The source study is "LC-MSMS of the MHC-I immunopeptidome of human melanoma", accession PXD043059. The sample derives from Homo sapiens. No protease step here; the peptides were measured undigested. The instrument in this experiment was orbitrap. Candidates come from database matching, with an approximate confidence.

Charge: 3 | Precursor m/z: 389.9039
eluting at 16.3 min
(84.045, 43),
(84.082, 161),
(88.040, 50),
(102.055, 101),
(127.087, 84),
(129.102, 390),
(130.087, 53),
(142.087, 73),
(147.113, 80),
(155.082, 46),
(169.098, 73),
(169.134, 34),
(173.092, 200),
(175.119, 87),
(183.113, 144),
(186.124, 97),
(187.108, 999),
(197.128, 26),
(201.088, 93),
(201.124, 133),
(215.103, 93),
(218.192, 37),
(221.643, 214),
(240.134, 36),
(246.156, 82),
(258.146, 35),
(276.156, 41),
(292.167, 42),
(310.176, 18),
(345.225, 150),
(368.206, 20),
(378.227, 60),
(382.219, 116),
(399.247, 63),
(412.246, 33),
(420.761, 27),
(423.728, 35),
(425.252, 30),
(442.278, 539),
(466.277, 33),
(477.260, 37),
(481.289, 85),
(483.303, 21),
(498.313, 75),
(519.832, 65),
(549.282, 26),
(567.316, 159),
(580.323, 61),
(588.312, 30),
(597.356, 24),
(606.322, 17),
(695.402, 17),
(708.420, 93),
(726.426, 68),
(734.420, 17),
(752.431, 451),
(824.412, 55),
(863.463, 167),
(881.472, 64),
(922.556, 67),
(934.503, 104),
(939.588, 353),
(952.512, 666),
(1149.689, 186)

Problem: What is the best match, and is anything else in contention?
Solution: EVVRNKPVAR (99%)

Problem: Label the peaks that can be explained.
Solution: 175.119 -> y1, 246.156 -> y2, 345.225 -> y3, 442.278 -> y4, 221.643 -> y4++, 420.761 -> y7++, 939.588 -> y8, 519.832 -> y9++, 726.426 -> b6, 412.246 -> b7++, 922.556 -> b8, 425.252 -> y4-NH3, 310.176 -> b3-H2O, 466.277 -> b4-H2O, 580.323 -> b5-H2O, 708.420 -> b6-H2O, 102.055 -> a1, 201.124 -> a2, 399.247 -> int RNK, 498.313 -> int VRNK, 84.045 -> imm E-H2O, 84.082 -> imm K-NH3

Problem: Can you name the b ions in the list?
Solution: b6, b7 and b8.

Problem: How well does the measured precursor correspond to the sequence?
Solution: The calculated m/z is 389.9034, so the error is +1.3 ppm.

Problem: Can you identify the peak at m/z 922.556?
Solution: m/z 922.556 corresponds to b8, i.e. the first 8 residues (EVVRNKPV), charge 1+.